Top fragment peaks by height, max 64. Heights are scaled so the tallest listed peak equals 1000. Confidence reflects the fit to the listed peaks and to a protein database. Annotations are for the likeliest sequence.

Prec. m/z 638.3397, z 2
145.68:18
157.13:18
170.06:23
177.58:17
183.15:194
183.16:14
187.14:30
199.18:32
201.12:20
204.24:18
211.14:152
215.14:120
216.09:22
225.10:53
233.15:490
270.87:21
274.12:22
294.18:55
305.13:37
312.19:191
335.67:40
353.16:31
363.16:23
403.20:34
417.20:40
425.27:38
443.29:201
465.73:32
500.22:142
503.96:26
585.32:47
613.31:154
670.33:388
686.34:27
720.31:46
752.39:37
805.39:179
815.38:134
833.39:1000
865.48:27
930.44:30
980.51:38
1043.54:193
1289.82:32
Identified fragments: 233.15 y(2), 443.29 y(4), 225.10 b(2), 353.16 b(3), 500.22 b(4), 613.31 b(5), 670.33 b(6), 335.67 b(6)++, 833.39 b(7), 417.20 b(7)++, 930.44 b(8), 465.73 b(8)++, 1043.54 b(9), 215.14 y(2)-H2O, 425.27 y(4)-H2O, 815.38 b(7)-H2O, 805.39 a(7), 183.15 PI-CO internal, 211.14 PI internal, 294.18 PIT-H2O internal, 312.19 PIT internal, 363.16 SQF internal
Candidates:
1. HSQFIGYPITL, 0.80
2. HSQFLGYPITL, 0.15
Mass alone cannot separate the I and L versions.
Measured neutral mass: 1274.665 Da

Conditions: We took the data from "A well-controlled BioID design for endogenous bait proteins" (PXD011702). Material from Homo sapiens was analysed. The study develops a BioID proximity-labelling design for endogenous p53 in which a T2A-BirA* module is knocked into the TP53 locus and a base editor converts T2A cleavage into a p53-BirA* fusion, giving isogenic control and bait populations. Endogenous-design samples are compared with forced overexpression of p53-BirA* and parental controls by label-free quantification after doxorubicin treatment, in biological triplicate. The digest was prepared with trypsin. Instrument used: Q Exactive. Note that fragments of known charge are reported as if singly charged.